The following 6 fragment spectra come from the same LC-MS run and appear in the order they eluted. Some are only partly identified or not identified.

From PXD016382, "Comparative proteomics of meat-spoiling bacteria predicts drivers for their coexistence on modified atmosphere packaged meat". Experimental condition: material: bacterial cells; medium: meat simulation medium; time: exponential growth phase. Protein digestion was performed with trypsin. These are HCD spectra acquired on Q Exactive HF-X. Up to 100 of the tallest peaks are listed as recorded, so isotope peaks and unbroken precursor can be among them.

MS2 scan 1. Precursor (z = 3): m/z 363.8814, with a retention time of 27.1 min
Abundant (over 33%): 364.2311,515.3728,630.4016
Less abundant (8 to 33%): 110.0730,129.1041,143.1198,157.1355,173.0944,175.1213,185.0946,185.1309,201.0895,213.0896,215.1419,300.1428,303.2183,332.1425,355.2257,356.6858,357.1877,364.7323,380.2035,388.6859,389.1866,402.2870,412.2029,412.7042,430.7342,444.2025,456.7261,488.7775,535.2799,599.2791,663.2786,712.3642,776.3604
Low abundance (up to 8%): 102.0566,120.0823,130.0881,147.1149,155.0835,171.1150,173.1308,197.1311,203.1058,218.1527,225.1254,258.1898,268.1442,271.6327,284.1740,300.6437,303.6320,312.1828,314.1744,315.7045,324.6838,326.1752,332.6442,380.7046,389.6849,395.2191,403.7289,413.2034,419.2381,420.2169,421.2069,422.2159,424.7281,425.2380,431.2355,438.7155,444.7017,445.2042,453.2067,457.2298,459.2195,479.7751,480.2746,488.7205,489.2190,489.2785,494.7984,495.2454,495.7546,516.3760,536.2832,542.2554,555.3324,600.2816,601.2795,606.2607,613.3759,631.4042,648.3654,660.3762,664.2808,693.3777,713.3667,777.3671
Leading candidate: LGINHSLAHK (0.65); else LGINHSIAHK (0.05); else other (0.30)
Precursor neutral mass: 1088.622 Da
Explained peaks (top candidate): 110.07 -> imm(H), 129.10 -> y1-H2O+, 130.09 -> y1-NH3+, 143.12 -> a2+, 147.11 -> y1+, 171.12 -> b2+, 284.17 -> y2+, 395.22 -> b8-NH3++, 403.73 -> b8++, 479.78 -> y9-H2O++, 480.27 -> y9-H2O++ isotope, 488.78 -> y9++, 489.28 -> y9++ isotope, 555.33 -> y5+

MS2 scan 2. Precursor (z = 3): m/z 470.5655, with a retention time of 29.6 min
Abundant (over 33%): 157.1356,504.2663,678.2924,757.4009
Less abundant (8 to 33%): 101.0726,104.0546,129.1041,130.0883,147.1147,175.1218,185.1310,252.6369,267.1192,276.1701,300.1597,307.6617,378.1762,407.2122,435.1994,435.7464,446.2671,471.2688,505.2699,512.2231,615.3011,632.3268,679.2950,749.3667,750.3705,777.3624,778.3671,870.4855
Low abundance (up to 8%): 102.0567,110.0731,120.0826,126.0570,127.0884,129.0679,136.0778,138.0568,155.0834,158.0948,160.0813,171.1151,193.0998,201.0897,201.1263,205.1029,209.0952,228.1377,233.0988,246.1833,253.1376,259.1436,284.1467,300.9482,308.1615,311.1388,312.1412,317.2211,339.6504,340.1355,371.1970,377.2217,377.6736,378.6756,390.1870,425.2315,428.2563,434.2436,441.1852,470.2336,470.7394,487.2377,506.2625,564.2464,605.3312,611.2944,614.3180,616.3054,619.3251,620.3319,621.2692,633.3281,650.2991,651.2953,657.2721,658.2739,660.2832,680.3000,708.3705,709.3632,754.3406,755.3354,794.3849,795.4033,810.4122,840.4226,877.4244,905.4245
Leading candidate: RYDEGGVQPMTR at M+1 (0.99)
Molecular formula: C58H93N19O20S | Theoretical neutral mass: 1407.6565 Da | Bonds covered: 9 of 11 | Source protein: Pseudouridine synthase (KII88_01245, A0AB35FX89) | Protein positions: 213-224 | Organism: Leuconostoc gelidum | Precursor neutral mass: 1408.675 Da (M+1 peak)
Explained peaks: 101.07 -> imm(Q), 102.06 -> imm(E), 104.05 -> imm(M), 136.08 -> imm(Y), 158.09 -> y1-NH3+, 175.12 -> y1+, 252.64 -> y4++, 253.14 -> y4++ isotope, 259.14 -> y2-NH3+, 276.17 -> y2+, 307.66 -> y5-H2O++, 308.16 -> y5-H2O++ isotope, 311.14 -> b5++, 339.65 -> b6++, 390.19 -> y3-NH3+, 407.21 -> y3+, 435.20 -> b3+, 470.23 -> p+++, 487.24 -> y4-NH3+, 504.27 -> y4+, 505.27 -> y4+ isotope, 564.25 -> b4+, 614.32 -> y5-H2O+, 615.30 -> y5-NH3+, 616.31 -> y5-NH3+ isotope, 621.27 -> b5+, 632.33 -> y5+, 633.33 -> y5+ isotope, 650.30 -> a6+, 660.28 -> b6-H2O+, 678.29 -> b6+, 679.30 -> b6+ isotope, 680.30 -> b6+ 2nd isotope, 749.37 -> a7+, 750.37 -> a7+ isotope, 777.36 -> b7+, 778.37 -> b7+ isotope, 877.42 -> a8+, 905.42 -> b8+

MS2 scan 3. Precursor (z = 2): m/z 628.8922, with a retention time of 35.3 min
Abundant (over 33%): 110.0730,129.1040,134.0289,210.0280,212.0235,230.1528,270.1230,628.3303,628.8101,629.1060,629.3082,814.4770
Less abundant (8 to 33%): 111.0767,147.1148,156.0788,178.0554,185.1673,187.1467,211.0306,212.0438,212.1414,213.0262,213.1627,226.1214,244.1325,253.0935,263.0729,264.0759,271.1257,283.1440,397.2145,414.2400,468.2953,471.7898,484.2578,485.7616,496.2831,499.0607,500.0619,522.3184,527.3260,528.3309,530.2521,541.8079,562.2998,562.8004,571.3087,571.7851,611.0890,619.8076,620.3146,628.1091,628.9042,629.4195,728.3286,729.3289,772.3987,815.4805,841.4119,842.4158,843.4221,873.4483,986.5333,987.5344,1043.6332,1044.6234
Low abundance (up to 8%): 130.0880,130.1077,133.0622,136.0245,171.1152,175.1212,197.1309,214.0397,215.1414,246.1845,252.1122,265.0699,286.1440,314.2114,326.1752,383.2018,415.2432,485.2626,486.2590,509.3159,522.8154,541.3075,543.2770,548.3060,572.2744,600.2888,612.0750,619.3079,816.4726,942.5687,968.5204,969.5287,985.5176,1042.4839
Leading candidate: LVTKPELGATVK at M+1 (0.85); else other (0.15)
Molecular formula: C57H102N14O17 | Theoretical neutral mass: 1254.7547 Da | Bonds covered: 5 of 11 | Precursor neutral mass: 1255.770 Da (M+1 peak)
Explained peaks: 129.10 -> y1-H2O+, 130.09 -> y1-NH3+, 130.11 -> y1-H2O+ isotope, 147.11 -> y1+, 185.17 -> a2+, 213.16 -> b2+, 246.18 -> y2+, 314.21 -> b3+, 471.79 -> y9++, 522.32 -> y10++, 522.82 -> y10++ isotope, 814.48 -> y8+, 815.48 -> y8+ isotope, 942.57 -> y9+

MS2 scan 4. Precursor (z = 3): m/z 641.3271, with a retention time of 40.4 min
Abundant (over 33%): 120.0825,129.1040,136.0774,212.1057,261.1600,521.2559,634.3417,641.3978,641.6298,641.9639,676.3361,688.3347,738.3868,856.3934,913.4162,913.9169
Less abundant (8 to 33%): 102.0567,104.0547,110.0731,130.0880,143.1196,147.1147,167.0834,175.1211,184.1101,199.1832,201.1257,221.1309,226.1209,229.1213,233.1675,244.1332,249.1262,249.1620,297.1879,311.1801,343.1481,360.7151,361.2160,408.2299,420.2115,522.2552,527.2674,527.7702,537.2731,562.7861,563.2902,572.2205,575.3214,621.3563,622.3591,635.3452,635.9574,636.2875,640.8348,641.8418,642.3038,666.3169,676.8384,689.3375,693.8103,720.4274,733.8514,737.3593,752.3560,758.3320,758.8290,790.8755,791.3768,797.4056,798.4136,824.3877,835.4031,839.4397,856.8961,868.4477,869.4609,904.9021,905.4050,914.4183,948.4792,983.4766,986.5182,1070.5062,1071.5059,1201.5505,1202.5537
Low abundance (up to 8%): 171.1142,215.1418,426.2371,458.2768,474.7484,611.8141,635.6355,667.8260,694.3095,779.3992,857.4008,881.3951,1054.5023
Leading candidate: KLNQHVMSDAYLTNMR at M+1 (0.99)
Molecular formula: C81H133N25O25S2 | Theoretical neutral mass: 1919.9346 Da | Bonds covered: 10 of 15 | Precursor neutral mass: 1920.959 Da (M+1 peak)
Explained peaks: 104.05 -> imm(M), 110.07 -> imm(H), 136.08 -> imm(Y), 175.12 -> y1+, 311.18 -> b5++, 360.72 -> b6++, 361.22 -> b6++ isotope, 420.21 -> y3+, 426.24 -> b7++, 521.26 -> y4+, 522.26 -> y4+ isotope, 527.27 -> b9++, 527.77 -> b9++ isotope, 562.79 -> b10++, 563.29 -> b10++ isotope, 621.36 -> b5+, 622.36 -> b5+ isotope, 634.34 -> y5+, 635.35 -> y5+ isotope, 720.43 -> b6+, 779.40 -> y6-H2O+, 797.41 -> y6+, 798.41 -> y6+ isotope, 868.45 -> y7+, 983.48 -> y8+, 1070.51 -> y9+, 1071.51 -> y9+ isotope, 1201.55 -> y10+, 1202.55 -> y10+ isotope

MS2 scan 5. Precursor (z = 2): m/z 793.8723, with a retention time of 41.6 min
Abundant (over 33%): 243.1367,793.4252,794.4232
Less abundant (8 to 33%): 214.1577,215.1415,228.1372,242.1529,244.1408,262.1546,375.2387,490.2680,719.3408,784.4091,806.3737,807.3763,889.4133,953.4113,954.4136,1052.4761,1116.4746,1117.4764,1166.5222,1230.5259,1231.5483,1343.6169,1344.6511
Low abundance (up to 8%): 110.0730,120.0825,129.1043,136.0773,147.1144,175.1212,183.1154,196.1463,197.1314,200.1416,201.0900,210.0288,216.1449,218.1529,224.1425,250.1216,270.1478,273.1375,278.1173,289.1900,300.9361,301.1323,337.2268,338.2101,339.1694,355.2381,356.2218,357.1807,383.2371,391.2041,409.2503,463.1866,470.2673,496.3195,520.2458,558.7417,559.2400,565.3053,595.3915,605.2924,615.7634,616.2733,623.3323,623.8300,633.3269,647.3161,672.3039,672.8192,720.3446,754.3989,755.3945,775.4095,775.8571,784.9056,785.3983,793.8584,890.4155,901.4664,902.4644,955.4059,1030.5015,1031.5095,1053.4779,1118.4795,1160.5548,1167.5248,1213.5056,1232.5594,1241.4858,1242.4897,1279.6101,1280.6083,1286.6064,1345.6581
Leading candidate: IEINYM(ox)SNDDLSR at M+1 (0.99)
Molecular formula: C65H104N18O26S | Theoretical neutral mass: 1584.7090 Da | Bonds covered: 11 of 12 | Precursor neutral mass: 1585.730 Da (M+1 peak)
Explained peaks: 136.08 -> imm(Y), 175.12 -> y1+, 200.14 -> int IN-CO, 215.14 -> a2+, 216.14 -> a2+ isotope, 228.14 -> int IN, 243.14 -> b2+, 244.14 -> b2+ isotope, 250.12 -> int NY-CO, 262.15 -> y2+, 278.12 -> int NY, 338.21 -> b3-H2O+, 339.17 -> int EIN-H2O, 356.22 -> b3+, 357.18 -> int EIN, 375.24 -> y3+, 391.20 -> int INY, 470.27 -> b4+, 490.27 -> y4+, 520.25 -> int EINY, 558.74 -> y9++, 559.24 -> y9++ isotope, 605.29 -> y5+, 615.76 -> y10++, 633.33 -> b5+, 672.30 -> y11++, 719.34 -> y6+, 720.34 -> y6+ isotope, 806.37 -> y7+, 807.38 -> y7+ isotope, 889.41 -> y8-CH4SO+, 890.42 -> y8-CH4SO+ isotope, 953.41 -> y8+, 954.41 -> y8+ isotope, 1052.48 -> y9-CH4SO+, 1053.48 -> y9-CH4SO+ isotope, 1116.47 -> y9+, 1117.48 -> y9+ isotope, 1118.48 -> y9+ 2nd isotope, 1166.52 -> y10-CH4SO+, 1167.52 -> y10-CH4SO+ isotope, 1213.51 -> y10-NH3+, 1230.53 -> y10+, 1279.61 -> y11-CH4SO+, 1280.61 -> y11-CH4SO+ isotope, 1343.62 -> y11+

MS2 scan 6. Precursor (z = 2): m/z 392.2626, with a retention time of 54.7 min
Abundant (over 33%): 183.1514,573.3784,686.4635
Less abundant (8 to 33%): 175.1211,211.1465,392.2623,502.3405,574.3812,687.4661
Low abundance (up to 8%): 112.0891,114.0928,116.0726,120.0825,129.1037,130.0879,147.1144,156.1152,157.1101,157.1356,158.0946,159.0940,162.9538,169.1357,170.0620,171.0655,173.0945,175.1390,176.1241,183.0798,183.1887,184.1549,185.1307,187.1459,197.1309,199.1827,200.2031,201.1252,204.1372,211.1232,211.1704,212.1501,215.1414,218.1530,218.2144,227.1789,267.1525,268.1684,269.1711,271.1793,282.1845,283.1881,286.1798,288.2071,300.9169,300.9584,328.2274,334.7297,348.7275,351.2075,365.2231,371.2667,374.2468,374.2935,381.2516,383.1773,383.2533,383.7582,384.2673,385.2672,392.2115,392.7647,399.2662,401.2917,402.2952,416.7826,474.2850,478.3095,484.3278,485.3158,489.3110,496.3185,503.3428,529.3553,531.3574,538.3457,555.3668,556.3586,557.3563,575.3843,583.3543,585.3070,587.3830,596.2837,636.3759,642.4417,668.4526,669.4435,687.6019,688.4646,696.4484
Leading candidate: PIATLLR (0.99)
Molecular formula: C36H66N10O9 | Theoretical neutral mass: 782.5014 Da | Bonds covered: 6 of 6 | Precursor neutral mass: 782.511 Da
Explained peaks: 112.09 -> imm(R-NH3), 157.11 -> y1-H2O+, 157.14 -> int IA-CO, 158.09 -> y1-NH3+, 173.09 -> int AT, 175.12 -> y1+, 176.12 -> y1+ isotope, 183.15 -> a2+, 184.15 -> a2+ isotope, 185.13 -> int IA, 187.15 -> int TL-CO, 197.13 -> int TL-H2O, 199.18 -> int LL-CO, 211.15 -> b2+, 212.15 -> b2+ isotope, 215.14 -> int TL, 227.18 -> int LL, 268.17 -> int IAT-H2O, 269.17 -> int IAT-H2O isotope, 271.18 -> y2-NH3+, 282.18 -> b3+, 283.19 -> b3+ isotope, 286.18 -> int IAT, 288.21 -> y2+, 328.23 -> int TLL, 334.73 -> y6-H2O++, 365.22 -> b4-H2O+, 383.25 -> p-H2O++, 383.76 -> p-H2O++ isotope, 384.27 -> y3-NH3+, 385.27 -> y3-NH3+ isotope, 392.26 -> p++, 392.76 -> p++ isotope, 399.27 -> int IATL, 401.29 -> y3+, 402.30 -> y3+ isotope, 478.31 -> b5-H2O+, 484.33 -> y4-H2O+, 485.32 -> y4-NH3+, 496.32 -> b5+, 502.34 -> y4+, 503.34 -> y4+ isotope, 555.37 -> y5-H2O+, 573.38 -> y5+, 574.38 -> y5+ isotope, 575.38 -> y5+ 2nd isotope, 668.45 -> y6-H2O+, 669.44 -> y6-NH3+, 686.46 -> y6+, 687.47 -> y6+ isotope, 688.46 -> y6+ 2nd isotope